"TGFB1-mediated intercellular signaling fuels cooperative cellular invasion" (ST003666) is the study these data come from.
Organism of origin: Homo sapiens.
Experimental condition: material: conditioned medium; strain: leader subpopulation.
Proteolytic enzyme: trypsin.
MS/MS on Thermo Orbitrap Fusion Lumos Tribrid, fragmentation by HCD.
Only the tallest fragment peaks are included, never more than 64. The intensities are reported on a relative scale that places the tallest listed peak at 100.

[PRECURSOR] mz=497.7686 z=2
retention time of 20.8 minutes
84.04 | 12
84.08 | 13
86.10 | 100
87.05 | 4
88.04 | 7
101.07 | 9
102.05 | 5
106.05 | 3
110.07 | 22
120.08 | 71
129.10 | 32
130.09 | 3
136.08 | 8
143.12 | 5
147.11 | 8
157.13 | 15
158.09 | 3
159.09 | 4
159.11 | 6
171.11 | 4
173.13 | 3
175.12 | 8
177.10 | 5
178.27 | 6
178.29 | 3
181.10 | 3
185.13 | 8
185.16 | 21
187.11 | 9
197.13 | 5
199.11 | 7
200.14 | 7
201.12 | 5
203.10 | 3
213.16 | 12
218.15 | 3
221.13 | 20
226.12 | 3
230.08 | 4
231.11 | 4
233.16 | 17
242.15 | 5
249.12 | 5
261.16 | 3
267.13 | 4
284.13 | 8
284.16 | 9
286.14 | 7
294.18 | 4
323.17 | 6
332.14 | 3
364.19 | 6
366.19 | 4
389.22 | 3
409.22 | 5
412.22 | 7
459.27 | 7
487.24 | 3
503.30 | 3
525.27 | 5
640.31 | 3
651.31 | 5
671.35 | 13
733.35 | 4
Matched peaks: {"284.13": "y2+", "525.27": "y5+", "185.13": "b2+", "242.15": "b3+", "157.13": "a2+", "286.14": "int GLD", "84.04": "Q-NH3 immonium", "86.10": "L/I immonium", "88.04": "D immonium", "101.07": "Q immonium", "110.07": "H immonium"}
Best candidate: LAGLDAGLHQ
Certainty: uncertain
Other contenders: none